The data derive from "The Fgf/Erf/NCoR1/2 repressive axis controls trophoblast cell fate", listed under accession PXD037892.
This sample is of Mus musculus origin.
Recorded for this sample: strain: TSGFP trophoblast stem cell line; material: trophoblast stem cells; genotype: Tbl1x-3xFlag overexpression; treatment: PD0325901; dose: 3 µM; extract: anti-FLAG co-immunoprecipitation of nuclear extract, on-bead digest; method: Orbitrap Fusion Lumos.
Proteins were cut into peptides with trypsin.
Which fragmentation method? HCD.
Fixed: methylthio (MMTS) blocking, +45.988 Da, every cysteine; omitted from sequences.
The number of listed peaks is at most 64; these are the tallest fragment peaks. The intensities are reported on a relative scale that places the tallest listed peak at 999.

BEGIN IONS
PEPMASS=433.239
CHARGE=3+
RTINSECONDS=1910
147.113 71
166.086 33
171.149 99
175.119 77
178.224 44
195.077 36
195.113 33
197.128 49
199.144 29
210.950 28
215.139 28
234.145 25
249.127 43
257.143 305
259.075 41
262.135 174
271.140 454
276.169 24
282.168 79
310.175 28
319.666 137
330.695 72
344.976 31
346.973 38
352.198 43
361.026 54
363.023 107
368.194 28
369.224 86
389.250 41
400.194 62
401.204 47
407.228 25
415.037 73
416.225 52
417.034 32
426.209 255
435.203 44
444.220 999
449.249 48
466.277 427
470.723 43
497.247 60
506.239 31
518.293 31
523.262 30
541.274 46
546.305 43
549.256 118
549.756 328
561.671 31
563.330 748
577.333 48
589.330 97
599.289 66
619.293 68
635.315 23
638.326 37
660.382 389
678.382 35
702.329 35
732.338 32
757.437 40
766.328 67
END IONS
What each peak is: 175.119 = y1 | 369.224 = y3 | 466.277 = y4 | 563.330 = y5 | 282.168 = y5++ | 660.382 = y6 | 330.695 = y6++ | 757.437 = y7 | 444.220 = b4 | 541.274 = b5 | 271.140 = b5++ | 638.326 = b6 | 319.666 = b6++ | 368.194 = b7++ | 352.198 = y3-NH3 | 449.249 = y4-NH3 | 546.305 = y5-NH3 | 426.209 = b4-H2O | 523.262 = b5-H2O | 262.135 = b5-H2O++ | 416.225 = a4 | 195.113 = int(PP)
Likeliest peptide: REGTPPPPPPPR
Estimated probability: 99%
Modifications: none; Theoretical neutral mass: 1296.6939 Da; Share of listed intensity explained: 63%; Cleavages seen: 7 of 11; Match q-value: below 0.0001; Taxon: Mus musculus; Stretches of unproven order: R1-T4